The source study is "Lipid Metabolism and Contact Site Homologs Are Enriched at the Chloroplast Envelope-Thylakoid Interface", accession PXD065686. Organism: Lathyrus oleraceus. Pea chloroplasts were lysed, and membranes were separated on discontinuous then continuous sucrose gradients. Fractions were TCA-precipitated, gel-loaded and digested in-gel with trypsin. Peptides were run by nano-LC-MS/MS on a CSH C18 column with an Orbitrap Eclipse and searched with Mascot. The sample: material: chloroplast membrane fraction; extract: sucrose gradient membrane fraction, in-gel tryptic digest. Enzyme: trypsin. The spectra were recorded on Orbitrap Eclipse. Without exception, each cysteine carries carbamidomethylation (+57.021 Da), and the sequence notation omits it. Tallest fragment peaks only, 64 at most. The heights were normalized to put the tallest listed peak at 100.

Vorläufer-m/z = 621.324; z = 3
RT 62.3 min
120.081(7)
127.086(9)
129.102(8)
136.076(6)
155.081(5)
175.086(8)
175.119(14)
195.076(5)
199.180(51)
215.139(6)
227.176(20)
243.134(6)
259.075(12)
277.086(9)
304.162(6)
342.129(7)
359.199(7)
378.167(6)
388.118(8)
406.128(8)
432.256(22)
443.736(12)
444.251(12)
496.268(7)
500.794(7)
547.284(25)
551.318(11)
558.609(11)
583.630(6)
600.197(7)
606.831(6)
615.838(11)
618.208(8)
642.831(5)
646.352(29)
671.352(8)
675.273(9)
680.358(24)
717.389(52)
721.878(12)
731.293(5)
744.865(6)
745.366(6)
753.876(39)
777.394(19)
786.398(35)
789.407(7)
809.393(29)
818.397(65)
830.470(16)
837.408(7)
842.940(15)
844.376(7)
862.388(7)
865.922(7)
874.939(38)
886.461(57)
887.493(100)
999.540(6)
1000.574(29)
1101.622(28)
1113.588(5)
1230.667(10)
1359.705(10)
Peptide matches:
1) ILEM[Oxidation]EETIGLAVDKER | 99%
Modified residues: oxidation on M4
Intensity explained: 78%
Bond coverage: 15 of 15
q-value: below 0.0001
From protein: Uncharacterized protein (KIW84_064008, A0A9D4WBJ9)
Protein positions: 233-248
Organism: Pisum sativum
Measured neutral mass: 1860.950 Da
Annotation: y8 = 887.493, y14²⁺ = 818.397, y6 = 717.389, a2 = 199.180, y13²⁺ = 753.876, y15²⁺ = 874.939, y14-CH4SO²⁺ = 786.398, y5 = 646.352, y14-H2O²⁺ = 809.393, y9 = 1000.574, y10 = 1101.622, y4 = 547.284, y12²⁺ = 680.358, y3 = 432.256, b2 = 227.176, y7 = 830.470, y15-CH4SO²⁺ = 842.940, y1 = 175.119, y8²⁺ = 444.251, internal EM[Oxidation]-H2O = 259.075, y13-CH4SO²⁺ = 721.878, y11²⁺ = 615.838, y10²⁺ = 551.318, y11 = 1230.667, y12 = 1359.705, internal EM[Oxidation] = 277.086, y12-H2O²⁺ = 671.352, internal EM[Oxidation]E-H2O = 388.118, internal EM[Oxidation]E = 406.128, b7 = 862.388, y9²⁺ = 500.794, y6²⁺ = 359.199, b7-H2O = 844.376, y13-NH3²⁺ = 745.366, internal TI = 215.139, y2 = 304.162, y11-H2O²⁺ = 606.831, y13-H2O²⁺ = 744.865, y15³⁺ = 583.630, internal LE = 243.134